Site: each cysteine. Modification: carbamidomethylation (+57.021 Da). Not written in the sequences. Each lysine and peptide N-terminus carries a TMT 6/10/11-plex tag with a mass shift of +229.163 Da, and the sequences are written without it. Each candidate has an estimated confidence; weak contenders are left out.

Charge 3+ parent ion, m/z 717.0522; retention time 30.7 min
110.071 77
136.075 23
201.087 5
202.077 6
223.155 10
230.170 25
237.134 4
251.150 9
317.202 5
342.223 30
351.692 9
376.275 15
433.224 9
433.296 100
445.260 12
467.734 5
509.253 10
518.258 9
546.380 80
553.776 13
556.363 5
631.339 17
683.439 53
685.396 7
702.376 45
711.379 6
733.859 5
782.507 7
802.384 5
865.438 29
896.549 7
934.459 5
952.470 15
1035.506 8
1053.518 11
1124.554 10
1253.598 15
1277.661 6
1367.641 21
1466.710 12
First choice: SQWAYSTAENVHLGK - 0.99
Formula: C91[13C]8H151N23[15N]2O28; Precursor error: -1.0 ppm; Explained intensity: 89%; Order not shown by the fragments: none
Annotated peaks: y2 (433.30); y3 (546.38); imm. H (110.07); y4 (683.44); b4 (702.38); y4(2+) (342.22); b5 (865.44); whole tag (230.17); imm. Y (136.08); b10 (1367.64); b3 (631.34); y1 (376.28); b6 (952.47); b9 (1253.60); b11 (1466.71); b2 (445.26); b7 (1053.52); b8 (1124.55); HL-CO internal (223.16); HL internal (251.15); b7-H2O (1035.51); y5 (782.51); y6 (896.55); parent-NH3(3+) (711.38); b12(2+) (802.38); b6-H2O (934.46); b1 (317.20); AE internal (201.09); VH internal (237.13)

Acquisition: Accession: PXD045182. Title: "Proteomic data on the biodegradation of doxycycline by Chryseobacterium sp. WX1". Origin (species): Chryseobacterium sp. P567. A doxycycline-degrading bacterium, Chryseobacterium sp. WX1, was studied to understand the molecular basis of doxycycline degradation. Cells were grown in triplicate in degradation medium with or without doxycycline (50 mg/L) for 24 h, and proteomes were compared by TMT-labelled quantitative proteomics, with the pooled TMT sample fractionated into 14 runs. Recorded for this sample: strain: WX1; material: cells; time: 24 h; medium: doxycycline degradation medium. The proteins underwent trypsin digestion. The fragmentation method was HCD, and the measurements were made on Orbitrap Exploris 480.